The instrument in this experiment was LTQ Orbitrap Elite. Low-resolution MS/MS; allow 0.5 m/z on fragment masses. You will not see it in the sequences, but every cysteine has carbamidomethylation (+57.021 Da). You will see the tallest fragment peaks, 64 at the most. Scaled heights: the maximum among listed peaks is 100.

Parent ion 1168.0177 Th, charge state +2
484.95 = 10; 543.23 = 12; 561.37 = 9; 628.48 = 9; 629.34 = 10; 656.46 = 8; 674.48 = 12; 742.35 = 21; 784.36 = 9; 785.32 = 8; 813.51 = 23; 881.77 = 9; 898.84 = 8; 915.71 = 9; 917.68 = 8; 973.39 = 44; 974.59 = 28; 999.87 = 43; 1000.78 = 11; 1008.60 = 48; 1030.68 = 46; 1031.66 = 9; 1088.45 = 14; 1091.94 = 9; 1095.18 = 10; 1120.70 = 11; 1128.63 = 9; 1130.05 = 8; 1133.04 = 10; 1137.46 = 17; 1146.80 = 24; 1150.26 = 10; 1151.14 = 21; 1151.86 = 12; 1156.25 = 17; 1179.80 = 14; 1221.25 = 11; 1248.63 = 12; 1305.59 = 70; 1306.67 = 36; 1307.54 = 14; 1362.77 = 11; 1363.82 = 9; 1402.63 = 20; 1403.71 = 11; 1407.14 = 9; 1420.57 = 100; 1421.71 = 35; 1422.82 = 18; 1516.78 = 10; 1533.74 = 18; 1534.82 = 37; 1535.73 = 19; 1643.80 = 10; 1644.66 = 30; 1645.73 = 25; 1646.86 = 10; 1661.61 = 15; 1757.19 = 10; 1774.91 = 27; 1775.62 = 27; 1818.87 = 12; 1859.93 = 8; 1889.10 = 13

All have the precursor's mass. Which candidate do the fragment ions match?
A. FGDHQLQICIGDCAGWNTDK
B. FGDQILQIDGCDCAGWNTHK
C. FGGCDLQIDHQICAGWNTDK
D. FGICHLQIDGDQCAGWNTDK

It is B, FGDQILQIDGCDCAGWNTHK. Matched ions (b and y): 2 for A, 17 for B, 1 for C and 2 for D.

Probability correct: 99%
Peak assignments: {"543.23": "b5-H2O", "561.37": "b5", "656.46": "b6-H2O", "674.48": "b6", "742.35": "y6", "784.36": "b7-H2O", "813.51": "y7", "898.84": "b8-NH3", "915.71": "b8", "973.39": "y8", "974.59": "y8 isotope", "1008.60": "y17^2", "1030.68": "b9", "1031.66": "b9 isotope", "1088.45": "y9", "1248.63": "y10", "1305.59": "y11", "1306.67": "y11 isotope", "1362.77": "b12", "1363.82": "b12 isotope", "1402.63": "y12-H2O", "1403.71": "y12-H2O isotope", "1420.57": "y12", "1421.71": "y12 isotope", "1533.74": "y13", "1643.80": "y14-H2O", "1644.66": "y14-NH3", "1645.73": "y14-NH3 isotope", "1661.61": "y14", "1774.91": "y15", "1818.87": "b16-H2O"}